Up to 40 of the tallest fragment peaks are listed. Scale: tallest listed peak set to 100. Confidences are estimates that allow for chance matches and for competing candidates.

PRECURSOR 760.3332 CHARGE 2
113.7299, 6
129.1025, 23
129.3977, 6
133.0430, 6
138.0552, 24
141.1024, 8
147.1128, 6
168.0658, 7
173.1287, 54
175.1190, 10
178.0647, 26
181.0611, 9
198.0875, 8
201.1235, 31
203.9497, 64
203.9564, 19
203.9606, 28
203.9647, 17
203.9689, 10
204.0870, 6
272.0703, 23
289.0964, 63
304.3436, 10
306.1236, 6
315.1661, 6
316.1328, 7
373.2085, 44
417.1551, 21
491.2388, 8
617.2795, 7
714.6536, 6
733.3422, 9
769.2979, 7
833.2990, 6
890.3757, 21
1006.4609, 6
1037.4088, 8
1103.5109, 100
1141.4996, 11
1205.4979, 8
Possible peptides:
  SLNPAM[Oxidation]GTDEDPEK (very strong)
PTMs: oxidation on M6
Molecular formula: C61H98N16O27S
Bond coverage: 7 of 13
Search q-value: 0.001
Residues the ladder does not order: S1-L2, P4-A5, G7-D9, E10-D11, P12-E13
Fragment assignments:
113.7299, 6 = unknown
129.1025, 23 = y1-H2O
129.3977, 6 = unknown
133.0430, 6 = unknown
138.0552, 24 = unknown
141.1024, 8 = unknown
147.1128, 6 = y1
168.0658, 7 = unknown
173.1287, 54 = a2
175.1190, 10 = unknown
178.0647, 26 = unknown
181.0611, 9 = unknown
198.0875, 8 = unknown
201.1235, 31 = b2
203.9497, 64 = unknown
203.9564, 19 = unknown
203.9606, 28 = unknown
203.9647, 17 = unknown
203.9689, 10 = unknown
204.0870, 6 = unknown
272.0703, 23 = unknown
289.0964, 63 = unknown
304.3436, 10 = unknown
306.1236, 6 = unknown
315.1661, 6 = b3
316.1328, 7 = int(PAM[Oxidation])
373.2085, 44 = y3
417.1551, 21 = unknown
491.2388, 8 = unknown
617.2795, 7 = y5
714.6536, 6 = unknown
733.3422, 9 = unknown
769.2979, 7 = unknown
833.2990, 6 = unknown
890.3757, 21 = y8
1006.4609, 6 = unknown
1037.4088, 8 = y9
1103.5109, 100 = unknown
1141.4996, 11 = y11-CH4SO
1205.4979, 8 = y11

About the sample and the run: Proteins were cut into peptides with trypsin. Tandem mass spectra were obtained on Q Exactive.